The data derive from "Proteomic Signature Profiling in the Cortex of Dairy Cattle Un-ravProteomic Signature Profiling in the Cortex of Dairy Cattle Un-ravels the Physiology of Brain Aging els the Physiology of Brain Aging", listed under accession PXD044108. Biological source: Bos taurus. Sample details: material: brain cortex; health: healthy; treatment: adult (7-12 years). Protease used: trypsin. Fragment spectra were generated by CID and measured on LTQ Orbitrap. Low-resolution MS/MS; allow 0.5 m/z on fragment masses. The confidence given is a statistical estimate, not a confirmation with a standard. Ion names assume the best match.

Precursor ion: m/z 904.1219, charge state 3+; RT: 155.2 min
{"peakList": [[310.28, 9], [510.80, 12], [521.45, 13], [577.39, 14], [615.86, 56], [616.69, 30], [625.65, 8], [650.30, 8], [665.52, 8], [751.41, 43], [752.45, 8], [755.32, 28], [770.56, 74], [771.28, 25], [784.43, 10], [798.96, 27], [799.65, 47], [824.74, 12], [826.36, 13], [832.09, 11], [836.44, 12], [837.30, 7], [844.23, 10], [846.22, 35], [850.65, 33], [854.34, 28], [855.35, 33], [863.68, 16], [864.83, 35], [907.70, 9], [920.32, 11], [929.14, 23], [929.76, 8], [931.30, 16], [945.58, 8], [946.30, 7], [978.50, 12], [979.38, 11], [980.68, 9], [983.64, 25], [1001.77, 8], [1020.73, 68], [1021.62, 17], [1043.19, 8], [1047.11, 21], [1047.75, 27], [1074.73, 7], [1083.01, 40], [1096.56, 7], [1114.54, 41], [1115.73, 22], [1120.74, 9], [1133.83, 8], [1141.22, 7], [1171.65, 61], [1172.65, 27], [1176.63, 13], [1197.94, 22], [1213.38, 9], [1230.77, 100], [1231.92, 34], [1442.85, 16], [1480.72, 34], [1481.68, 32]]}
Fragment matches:
  521.45 y(4)
  650.30 y(5) +E
  751.41 y(6) +T
  850.65 y(7) +V
  907.70 y(8) +G
  1020.73 y(9) +L
  510.80 y(9)²⁺
  1133.83 y(10) +I
  1230.77 y(11) +P
  615.86 y(11)²⁺
  1442.85 y(13) +PD
  770.56 y(14)²⁺ +P
  798.96 y(15)²⁺ +G
  864.83 y(16)²⁺ +M
  929.14 y(17)²⁺ +E
  978.50 y(18)²⁺ +V
  1047.11 y(19)²⁺ +H
  1083.01 y(20)²⁺ +A
  784.43 y(21)³⁺ +W
  755.32 b(6)
  854.34 b(7) +V
  983.64 b(8) +E
  1114.54 b(9) +M
  1171.65 b(10) +G
  1480.72 b(13) +PPD
  931.30 b(17)²⁺
  980.68 b(18)²⁺ +V
  836.44 b(7)-H2O
  1096.56 b(9)-H2O
  752.45 y(6)+i
  837.30 b(7)-H2O+i
  1021.62 y(9)+i
  1115.73 b(9)+i
  1172.65 b(10)+i
  1231.92 y(11)+i
  1481.68 b(13)+i
Peptide matches:
* SSWWAHVEMGPPDPILGVTEAFKR (prob. 99%)
Modified residues: none
Formula: C125H184N32O34S
Calculated monoisotopic mass: 2709.3373 Da
Mass error: +2.4 ppm
Matched intensity: 70%
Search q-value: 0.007
Stretches of unproven order: S1-W3, P12-D13, A21-R24